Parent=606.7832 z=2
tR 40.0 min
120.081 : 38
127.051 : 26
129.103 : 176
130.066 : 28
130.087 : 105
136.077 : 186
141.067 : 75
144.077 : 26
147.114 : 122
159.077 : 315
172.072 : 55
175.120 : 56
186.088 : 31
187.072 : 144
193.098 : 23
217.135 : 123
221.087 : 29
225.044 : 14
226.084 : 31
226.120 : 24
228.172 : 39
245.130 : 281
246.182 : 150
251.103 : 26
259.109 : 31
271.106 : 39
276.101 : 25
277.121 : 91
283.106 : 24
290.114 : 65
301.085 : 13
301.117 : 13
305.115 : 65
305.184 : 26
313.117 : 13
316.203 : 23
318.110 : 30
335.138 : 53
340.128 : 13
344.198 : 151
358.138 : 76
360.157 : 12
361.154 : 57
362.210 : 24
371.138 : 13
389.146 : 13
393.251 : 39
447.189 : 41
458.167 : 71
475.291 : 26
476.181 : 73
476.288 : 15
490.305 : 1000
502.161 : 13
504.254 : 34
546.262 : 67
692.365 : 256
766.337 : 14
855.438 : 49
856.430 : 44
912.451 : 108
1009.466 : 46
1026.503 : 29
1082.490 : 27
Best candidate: DANGYSDPFVK [high]
Modified residues: none | Calculated monoisotopic mass: 1211.5459 Da | Error: +4.9 ppm | Backbone bonds with an ion: 8 of 10 | Neutral mass: 1211.552 Da
Assignments: 120.08 [Imm-F], 129.10 [y1-H2O], 130.09 [y1-NH3], 136.08 [Imm-Y], 144.08 [NG-CO internal], 147.11 [y1], 159.08 [a2], 172.07 [NG internal], 186.09 [AN internal], 187.07 [b2], 217.14 [PF-CO internal], 228.17 [y2-H2O], 245.13 [PF internal], 246.18 [y2], 251.10 [YS internal], 283.11 [b3-H2O], 301.12 [b3], 335.14 [NGY internal], 340.13 [b4-H2O], 344.20 [PFV internal], 358.14 [b4], 360.16 [DPF internal], 393.25 [y3], 447.19 [SDPF internal], 490.31 [y4], 692.37 [y6], 912.45 [y8], 1009.47 [y9-NH3], 1026.50 [y9]

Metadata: Sample origin: Homo sapiens. Fragmented using HCD.